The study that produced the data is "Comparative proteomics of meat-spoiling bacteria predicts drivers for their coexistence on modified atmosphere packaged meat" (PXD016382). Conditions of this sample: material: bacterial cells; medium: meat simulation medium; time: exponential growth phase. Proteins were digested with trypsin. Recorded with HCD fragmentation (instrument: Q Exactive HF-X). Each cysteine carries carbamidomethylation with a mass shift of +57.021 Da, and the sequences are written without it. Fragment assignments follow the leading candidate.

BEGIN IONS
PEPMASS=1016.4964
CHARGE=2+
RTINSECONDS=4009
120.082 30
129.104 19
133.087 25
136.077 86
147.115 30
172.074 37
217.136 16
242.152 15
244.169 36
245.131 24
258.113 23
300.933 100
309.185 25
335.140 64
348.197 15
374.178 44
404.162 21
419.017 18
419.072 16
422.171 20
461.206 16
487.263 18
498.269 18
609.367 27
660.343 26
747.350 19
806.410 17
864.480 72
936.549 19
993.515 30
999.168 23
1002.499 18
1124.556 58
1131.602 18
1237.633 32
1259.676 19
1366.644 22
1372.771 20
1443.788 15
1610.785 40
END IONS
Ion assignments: y1 (147.115), y7 (864.480), y8 (993.515), y9 (1124.556), y10 (1237.633), y13 (1610.785), b2 (172.074), b3 (335.140), b4 (422.171), y1-18 (129.104), b4-18 (404.162), int(PF-28) (217.136), int(PF) (245.131), int(ELM) (374.178), int(SPFE) (461.206), int(PFEL) (487.263), int(PFELME) (747.350), imm. F (120.082), imm. Y (136.077)
Leading candidate: NGYSPFELMEPMYNLVK - 99%
Modified residues: none
Theoretical neutral mass: 2030.9482 Da
Precursor error: +14.8 ppm
Bonds covered: 8 of 16
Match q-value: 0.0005